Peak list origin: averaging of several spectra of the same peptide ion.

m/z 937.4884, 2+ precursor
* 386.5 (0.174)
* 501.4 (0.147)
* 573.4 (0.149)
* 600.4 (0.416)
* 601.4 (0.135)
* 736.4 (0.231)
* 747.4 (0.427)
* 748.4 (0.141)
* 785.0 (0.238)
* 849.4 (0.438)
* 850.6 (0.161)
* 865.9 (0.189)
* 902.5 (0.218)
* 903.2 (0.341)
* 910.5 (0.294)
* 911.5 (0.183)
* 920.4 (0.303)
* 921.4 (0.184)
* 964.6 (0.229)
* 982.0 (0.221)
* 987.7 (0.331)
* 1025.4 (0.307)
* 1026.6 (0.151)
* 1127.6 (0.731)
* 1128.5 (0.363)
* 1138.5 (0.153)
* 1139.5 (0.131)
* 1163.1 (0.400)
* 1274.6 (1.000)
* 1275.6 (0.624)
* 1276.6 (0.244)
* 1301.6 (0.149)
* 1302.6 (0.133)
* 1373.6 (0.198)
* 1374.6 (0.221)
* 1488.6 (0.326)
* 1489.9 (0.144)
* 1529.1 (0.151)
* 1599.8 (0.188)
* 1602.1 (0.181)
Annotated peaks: 573.4 = y5, 736.4 = y6 +Y, 849.4 = y7 +L, 964.6 = y8 +D, 1127.6 = y9 +Y, 1274.6 = y10 +F, 1373.6 = y11 +V, 1488.6 = y12 +D, 865.9 = y14²⁺ +KL, 386.5 = b4, 501.4 = b5 +D, 600.4 = b6 +V, 747.4 = b7 +F, 910.5 = b8 +Y, 1025.4 = b9 +D, 1138.5 = b10 +L, 1301.6 = b11 +Y, 1599.8 = b14 +NLA, 601.4 = b6 isotope, 748.4 = b7 isotope, 850.6 = y7 isotope, 911.5 = b8 isotope, 1026.6 = b9 isotope, 1128.5 = y9 isotope, 1139.5 = b10 isotope, 1275.6 = y10 isotope, 1302.6 = b11 isotope
Candidate: SGKLDVFYDLYNLAQK
Confidence in the match: very strong
Formula: C87H132N20O26; Calculated monoisotopic mass: 1872.9622 Da; Matched intensity: 71%; Bonds covered: 10 of 15; Source protein: Tail-specific protease (prc, P23865); Location: 106-121; Taxon: Escherichia coli

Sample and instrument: Sample species: Escherichia coli. Fragmented by CID. Fragment m/z values are accurate only to about 0.5.